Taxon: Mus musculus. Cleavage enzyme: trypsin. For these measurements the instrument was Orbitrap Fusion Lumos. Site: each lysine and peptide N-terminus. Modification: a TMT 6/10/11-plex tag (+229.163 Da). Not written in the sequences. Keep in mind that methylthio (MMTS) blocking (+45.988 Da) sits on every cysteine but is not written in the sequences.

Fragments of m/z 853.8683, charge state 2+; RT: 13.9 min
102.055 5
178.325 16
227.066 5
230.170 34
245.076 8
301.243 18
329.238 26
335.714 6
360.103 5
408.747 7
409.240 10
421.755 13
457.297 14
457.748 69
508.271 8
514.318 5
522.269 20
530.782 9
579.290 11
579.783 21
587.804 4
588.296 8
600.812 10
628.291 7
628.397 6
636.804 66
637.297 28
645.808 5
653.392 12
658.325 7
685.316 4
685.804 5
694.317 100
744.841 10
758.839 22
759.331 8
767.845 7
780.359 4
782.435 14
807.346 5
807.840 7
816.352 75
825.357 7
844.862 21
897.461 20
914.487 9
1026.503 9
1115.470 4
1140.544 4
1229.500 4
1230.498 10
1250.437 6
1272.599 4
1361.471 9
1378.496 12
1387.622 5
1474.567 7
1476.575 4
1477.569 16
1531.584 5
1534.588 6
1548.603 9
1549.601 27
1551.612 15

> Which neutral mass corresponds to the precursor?
In daltons, 1705.722, from (m/z − 1.00728) × 2.

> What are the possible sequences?
VQGREDENDDEDG
Confidence: high

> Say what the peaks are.
b10++ 694.317, b12++ 816.352, b6++ 457.748, b9++ 636.804, intact tag 230.170, b1 329.238, b11++ 758.839, precursor-H2O++ 844.862, b6-NH3 897.461, b7++ 522.269, a1 301.243, b5-NH3 782.435, b2 457.297, y12 1378.496, b4-NH3 653.392, b8++ 579.290, b7-NH3 1026.503, b6 914.487, y12-NH3 1361.471, internal-ED 245.076, b9-NH3++ 628.291, b12-NH3++ 807.840, y11 1250.437, b10-NH3++ 685.804, b12-H2O++ 807.346, b3 514.318, b10 1387.622, immonium E 102.055, internal-DDE 360.103, internal-ED-H2O 227.066, b10-H2O++ 685.316, b8-NH3 1140.544, b9 1272.599

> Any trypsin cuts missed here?
Uncut after R4; total 1.